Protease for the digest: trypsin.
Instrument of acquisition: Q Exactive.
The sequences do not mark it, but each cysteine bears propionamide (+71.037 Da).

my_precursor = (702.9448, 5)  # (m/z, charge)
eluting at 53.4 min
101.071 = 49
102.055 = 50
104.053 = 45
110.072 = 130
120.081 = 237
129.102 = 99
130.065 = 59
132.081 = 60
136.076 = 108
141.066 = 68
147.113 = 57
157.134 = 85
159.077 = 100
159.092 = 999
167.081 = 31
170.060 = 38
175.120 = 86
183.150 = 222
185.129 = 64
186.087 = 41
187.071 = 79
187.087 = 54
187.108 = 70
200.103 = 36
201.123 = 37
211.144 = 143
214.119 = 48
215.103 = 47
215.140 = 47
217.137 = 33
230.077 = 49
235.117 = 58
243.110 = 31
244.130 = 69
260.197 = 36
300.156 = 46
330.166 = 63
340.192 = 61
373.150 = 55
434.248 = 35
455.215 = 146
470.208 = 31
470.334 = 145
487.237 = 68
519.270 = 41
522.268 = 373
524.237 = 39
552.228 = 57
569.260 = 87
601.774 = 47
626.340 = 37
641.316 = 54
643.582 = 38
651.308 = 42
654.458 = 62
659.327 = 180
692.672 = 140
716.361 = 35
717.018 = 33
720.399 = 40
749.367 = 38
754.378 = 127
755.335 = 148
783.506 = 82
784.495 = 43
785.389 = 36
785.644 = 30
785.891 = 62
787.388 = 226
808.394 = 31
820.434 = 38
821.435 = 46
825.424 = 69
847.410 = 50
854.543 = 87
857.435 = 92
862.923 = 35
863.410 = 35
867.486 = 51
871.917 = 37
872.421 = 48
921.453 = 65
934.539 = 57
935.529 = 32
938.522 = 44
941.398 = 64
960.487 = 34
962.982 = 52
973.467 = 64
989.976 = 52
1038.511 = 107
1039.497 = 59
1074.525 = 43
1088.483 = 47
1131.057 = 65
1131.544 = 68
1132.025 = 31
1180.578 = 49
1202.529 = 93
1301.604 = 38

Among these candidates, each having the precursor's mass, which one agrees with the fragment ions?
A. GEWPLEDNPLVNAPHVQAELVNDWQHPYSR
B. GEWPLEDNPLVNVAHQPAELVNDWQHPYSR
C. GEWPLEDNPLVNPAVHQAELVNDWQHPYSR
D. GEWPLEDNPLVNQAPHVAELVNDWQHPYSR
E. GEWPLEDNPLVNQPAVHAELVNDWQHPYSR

Answer: A

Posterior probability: 0.99
Peak identities: 159.092 is W immonium; 522.268 is y4; 787.388 is y6; 183.150 is int. PL-28; 659.327 is y5; 455.215 is int. PLED; 211.144 is int. PL; 692.672 is y17^3; 110.072 is H immonium; 754.378 is y19^3; 136.076 is Y immonium; 1038.511 is y17^2; 159.077 is a2; 1202.529 is y9; 857.435 is y22^3; 569.260 is int. PLEDN; 175.120 is y1; 187.071 is b2; 487.237 is y7^2; 1131.057 is y19^2; 921.453 is y15^2; 941.398 is b8; 973.467 is y7; 330.166 is y5^2; 373.150 is b3; 641.316 is y5-18; 989.976 is y16^2; 102.055 is E immonium; 1180.578 is y20^2; 101.071 is Q immonium; 230.077 is int. DN; 214.119 is int. VN; 872.421 is y14^2+i; 601.774 is y9^2; 1088.483 is y8; 651.308 is y10^2; 186.087 is int. NA; 1301.604 is y10; 871.917 is y14^2; 200.103 is int. QA; 862.923 is y14-18^2; 863.410 is y14-17^2; 716.361 is y18^3; 470.208 is b4